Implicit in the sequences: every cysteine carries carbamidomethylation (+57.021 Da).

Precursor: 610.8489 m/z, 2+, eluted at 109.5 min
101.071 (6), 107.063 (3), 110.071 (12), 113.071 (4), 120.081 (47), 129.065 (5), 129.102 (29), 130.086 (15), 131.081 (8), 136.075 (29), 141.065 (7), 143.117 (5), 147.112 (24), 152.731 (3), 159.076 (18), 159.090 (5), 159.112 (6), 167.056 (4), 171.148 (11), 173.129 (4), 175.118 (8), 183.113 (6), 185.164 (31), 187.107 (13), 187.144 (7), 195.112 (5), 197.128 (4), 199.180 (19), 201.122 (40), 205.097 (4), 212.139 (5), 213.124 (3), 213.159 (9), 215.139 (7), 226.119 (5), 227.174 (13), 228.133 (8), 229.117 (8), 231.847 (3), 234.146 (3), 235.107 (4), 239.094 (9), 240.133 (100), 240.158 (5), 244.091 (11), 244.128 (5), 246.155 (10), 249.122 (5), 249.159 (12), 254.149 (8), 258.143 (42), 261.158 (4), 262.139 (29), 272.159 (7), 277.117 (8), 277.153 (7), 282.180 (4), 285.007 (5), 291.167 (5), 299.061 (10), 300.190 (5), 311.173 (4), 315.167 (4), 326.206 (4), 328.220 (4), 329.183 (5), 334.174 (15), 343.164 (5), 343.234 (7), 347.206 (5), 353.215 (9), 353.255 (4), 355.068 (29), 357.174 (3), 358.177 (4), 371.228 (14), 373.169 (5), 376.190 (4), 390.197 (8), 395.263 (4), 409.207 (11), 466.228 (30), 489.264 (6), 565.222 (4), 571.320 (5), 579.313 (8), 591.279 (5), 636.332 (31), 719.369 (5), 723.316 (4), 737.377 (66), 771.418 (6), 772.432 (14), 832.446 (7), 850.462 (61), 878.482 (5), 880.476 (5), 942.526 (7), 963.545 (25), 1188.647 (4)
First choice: ASVILTGLGFN(deam)K
Conf.: very high
Could also be: nothing close
Formula: C56H93N13O17
Error: +1.6 ppm
Explained intensity: 63%
Protein match: ATP-binding cassette family ATPase (DASC09_045850, A0AAV5QRS6)
Stretches of unproven order: A1-S2
Fragment matches: 120.081 imm(F); 129.102 y1-H2O+; 130.086 y1-NH3+; 131.081 a2+; 141.065 b2-H2O+; 147.112 y1+; 159.076 b2+; 159.112 int SV-CO; 185.164 int VI-CO; 187.107 int SV; 187.144 int LT-CO; 197.128 int LT-H2O; 199.180 int IL-CO; 205.097 int GF; 213.159 int VI; 215.139 int LT; 227.174 int IL; 228.133 int GLG; 240.133 b3-H2O+; 244.128 y2-H2O+; 254.149 int LTG-H2O; 258.143 b3+; 262.139 y2+; 272.159 int LTG; 282.180 int SVI-H2O; 300.190 int SVI; 328.220 int ILT; 329.183 int TGLG; 343.234 a4+; 353.215 b4-H2O+; 371.228 b4+; 409.207 y3+; 466.228 y4+; 579.313 y5+; 636.332 y6+; 719.369 y7-H2O+; 737.377 y7+; 832.446 y8-H2O+; 850.462 y8+; 963.545 y9+

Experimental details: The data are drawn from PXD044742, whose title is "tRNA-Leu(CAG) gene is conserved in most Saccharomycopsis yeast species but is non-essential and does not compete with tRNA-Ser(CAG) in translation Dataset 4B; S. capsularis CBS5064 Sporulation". The sample is from Saccharomycopsis capsularis. Conditions of this sample: strain: CBS 5064; material: cells; treatment: sporulation conditions; medium: YM agar; time: 24 days at 25 °C. Proteolytic enzyme: trypsin. Which instrument and fragmentation? Q Exactive and HCD.